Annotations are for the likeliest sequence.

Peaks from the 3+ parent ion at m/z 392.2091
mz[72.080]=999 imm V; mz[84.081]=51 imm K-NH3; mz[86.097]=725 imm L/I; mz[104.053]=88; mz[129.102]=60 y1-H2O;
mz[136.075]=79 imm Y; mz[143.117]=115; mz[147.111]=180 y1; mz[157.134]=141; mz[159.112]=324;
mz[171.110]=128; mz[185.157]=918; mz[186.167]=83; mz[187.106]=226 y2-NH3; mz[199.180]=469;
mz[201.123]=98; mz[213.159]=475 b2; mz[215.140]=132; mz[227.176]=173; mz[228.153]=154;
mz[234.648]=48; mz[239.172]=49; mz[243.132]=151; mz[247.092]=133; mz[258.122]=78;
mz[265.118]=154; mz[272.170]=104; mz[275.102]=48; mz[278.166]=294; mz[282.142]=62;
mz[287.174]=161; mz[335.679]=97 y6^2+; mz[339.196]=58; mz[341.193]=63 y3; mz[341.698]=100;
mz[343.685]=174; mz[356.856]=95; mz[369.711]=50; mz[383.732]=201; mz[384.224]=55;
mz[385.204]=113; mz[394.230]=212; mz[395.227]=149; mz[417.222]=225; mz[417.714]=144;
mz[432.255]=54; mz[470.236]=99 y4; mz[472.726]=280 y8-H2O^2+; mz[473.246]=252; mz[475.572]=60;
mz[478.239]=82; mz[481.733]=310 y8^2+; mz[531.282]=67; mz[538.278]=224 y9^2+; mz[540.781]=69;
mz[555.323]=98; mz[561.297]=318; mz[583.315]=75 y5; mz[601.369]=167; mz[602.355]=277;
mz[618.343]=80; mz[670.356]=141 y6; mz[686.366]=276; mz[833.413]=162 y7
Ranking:
1. VLEYSIEHGK, probability 90%
Precursor mass error: +2.1 ppm; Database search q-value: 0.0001

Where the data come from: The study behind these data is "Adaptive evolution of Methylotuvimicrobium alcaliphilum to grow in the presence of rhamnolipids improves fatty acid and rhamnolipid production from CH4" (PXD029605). Sample species: Methylotuvimicrobium alcaliphilum 20Z. Batch cultures in 10 ml Pi medium (3% NaCl) under methane:air at 30°C; cells harvested at 24 and 48 h, stored at −80°C; whole-proteome digestion and LC-MS/MS per published protocol; label-free NSAF quantification. Conditions of this sample: material: cells; medium: Pi medium with methane. The protease used was trypsin. These spectra were measured on 6550 iFunnel Q-TOF LC/MS.